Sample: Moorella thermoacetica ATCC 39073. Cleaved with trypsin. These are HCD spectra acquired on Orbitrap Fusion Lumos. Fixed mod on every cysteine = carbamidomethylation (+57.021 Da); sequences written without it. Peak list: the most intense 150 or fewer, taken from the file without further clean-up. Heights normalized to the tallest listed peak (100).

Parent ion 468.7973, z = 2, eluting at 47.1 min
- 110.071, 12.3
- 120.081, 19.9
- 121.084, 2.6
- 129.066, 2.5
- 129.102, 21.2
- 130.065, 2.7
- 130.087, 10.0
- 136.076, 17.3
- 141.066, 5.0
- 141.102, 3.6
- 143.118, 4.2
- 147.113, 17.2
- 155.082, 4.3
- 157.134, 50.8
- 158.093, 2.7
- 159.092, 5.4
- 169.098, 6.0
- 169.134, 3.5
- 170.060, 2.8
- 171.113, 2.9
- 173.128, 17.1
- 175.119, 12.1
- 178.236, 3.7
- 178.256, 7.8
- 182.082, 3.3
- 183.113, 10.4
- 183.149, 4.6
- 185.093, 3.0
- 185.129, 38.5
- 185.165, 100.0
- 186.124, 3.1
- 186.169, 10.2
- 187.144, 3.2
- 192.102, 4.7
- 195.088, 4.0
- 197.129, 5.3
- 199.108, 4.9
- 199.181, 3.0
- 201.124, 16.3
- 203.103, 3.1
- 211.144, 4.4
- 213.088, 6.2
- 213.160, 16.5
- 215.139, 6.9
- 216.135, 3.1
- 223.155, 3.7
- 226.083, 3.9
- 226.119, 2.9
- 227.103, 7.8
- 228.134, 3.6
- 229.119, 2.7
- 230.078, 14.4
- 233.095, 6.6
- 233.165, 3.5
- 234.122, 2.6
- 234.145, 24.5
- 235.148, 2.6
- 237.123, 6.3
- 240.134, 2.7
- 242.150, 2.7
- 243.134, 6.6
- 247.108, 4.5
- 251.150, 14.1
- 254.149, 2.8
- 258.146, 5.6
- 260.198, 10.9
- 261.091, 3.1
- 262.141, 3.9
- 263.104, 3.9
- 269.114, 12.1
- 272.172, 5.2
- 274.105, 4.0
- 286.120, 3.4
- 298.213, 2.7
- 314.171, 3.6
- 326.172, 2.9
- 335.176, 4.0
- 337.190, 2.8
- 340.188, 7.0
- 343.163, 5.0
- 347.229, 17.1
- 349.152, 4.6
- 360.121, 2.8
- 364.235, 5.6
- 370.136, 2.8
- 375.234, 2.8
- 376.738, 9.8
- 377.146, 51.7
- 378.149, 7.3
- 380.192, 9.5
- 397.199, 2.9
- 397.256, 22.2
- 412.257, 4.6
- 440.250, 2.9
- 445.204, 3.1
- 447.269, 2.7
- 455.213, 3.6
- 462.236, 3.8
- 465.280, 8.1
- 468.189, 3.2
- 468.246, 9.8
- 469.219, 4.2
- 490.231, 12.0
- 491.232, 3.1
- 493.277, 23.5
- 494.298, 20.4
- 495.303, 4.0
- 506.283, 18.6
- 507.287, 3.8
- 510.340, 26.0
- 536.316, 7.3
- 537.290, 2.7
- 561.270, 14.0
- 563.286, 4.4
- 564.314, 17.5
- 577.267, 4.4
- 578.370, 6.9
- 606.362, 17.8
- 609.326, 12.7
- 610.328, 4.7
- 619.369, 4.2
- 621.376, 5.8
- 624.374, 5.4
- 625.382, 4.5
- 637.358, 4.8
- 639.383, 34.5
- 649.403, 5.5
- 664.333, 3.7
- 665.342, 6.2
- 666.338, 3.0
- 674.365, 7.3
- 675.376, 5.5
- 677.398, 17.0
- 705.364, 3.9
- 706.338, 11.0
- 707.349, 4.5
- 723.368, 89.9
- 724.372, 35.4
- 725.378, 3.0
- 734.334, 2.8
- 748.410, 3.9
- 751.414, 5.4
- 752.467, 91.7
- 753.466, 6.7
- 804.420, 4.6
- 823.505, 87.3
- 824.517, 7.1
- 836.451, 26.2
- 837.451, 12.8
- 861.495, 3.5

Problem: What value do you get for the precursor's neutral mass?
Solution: That works out to 935.580 Da: (m/z − 1.00728) × 2.

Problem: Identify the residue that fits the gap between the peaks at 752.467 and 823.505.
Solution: Spacing 71.038 -> alanine (A), residue mass 71.037.

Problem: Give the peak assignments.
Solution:
147.113 y1+
260.198 y2+
397.256 y3+
510.340 y4+
639.383 y5+
752.467 y6+
376.738 y6++
823.505 y7+
412.257 y7++
185.129 b2+
298.213 b3+
677.398 b6+
129.102 y1-H2O+
130.087 y1-NH3+
621.376 y5-H2O+
157.134 a2+
649.403 a6+
314.171 int ALE
364.235 int LHL
380.192 int ELH
493.277 int LELH
110.071 immonium H
753.466 y6+ 13C

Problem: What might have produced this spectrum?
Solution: IALELHLK (99%)
Further peaks fit a co-eluting peptide: VTEPDLEIPHPR, charge 3, m/z 468.25; its peaks: y1+ 175.119, b2+ 201.124, y2+ 272.172, y4+ 506.283, y5+ 619.369, y6+ 748.410, y7+ 861.495